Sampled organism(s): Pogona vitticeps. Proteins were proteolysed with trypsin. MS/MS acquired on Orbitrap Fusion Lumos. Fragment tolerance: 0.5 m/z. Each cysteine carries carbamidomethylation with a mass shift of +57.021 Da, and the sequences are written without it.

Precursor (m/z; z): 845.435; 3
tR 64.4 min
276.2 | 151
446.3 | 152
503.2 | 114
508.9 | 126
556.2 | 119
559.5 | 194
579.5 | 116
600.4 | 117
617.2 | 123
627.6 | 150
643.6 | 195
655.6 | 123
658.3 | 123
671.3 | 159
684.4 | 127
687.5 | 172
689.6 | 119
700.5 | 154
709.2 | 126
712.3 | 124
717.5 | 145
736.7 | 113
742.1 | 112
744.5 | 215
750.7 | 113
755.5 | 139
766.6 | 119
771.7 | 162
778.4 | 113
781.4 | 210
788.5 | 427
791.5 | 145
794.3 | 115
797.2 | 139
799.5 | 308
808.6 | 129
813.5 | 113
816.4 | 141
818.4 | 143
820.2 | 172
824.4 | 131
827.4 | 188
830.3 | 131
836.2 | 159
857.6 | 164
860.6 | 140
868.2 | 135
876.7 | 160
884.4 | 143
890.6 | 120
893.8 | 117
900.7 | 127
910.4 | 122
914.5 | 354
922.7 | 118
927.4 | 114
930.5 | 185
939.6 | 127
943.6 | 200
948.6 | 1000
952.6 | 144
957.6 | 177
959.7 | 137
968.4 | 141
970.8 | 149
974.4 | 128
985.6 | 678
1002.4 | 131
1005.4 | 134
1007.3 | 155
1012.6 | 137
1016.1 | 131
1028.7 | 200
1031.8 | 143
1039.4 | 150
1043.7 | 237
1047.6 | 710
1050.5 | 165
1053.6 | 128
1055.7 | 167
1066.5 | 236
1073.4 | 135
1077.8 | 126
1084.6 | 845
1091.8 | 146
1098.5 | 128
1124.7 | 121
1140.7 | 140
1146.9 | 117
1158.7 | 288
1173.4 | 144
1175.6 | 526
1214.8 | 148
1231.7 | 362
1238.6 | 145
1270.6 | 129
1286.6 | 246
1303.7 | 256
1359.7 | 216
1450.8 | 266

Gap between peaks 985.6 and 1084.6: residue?
The observed gap, 99.0, agrees with the residue mass of valine (V), 99.1.

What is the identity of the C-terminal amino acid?
Lysine (K)

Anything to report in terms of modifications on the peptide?
No, nothing to report.

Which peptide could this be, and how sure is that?
KINAEGSVDAVFQQVCTQLDALK, 99%

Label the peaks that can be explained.
ion	m/z
y4	446.3
y5	559.5
y6	687.5
b14++	744.5
b8-H2O	781.4
y7	788.5
b8	799.5
b9	914.5
y8-H2O	930.5
y8	948.6
b10	985.6
y9	1047.6
b11	1084.6
y10-NH3	1158.7
y10	1175.6
b12	1231.7
y11	1303.7
b13	1359.7
y12	1450.8

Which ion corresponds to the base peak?
Assignment for m/z 948.6: y8, i.e. the last 8 residues (CTQLDALK), charge 1+.

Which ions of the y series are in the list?
y4, y5, y6, y7, y8, y9, y10, y11 and y12.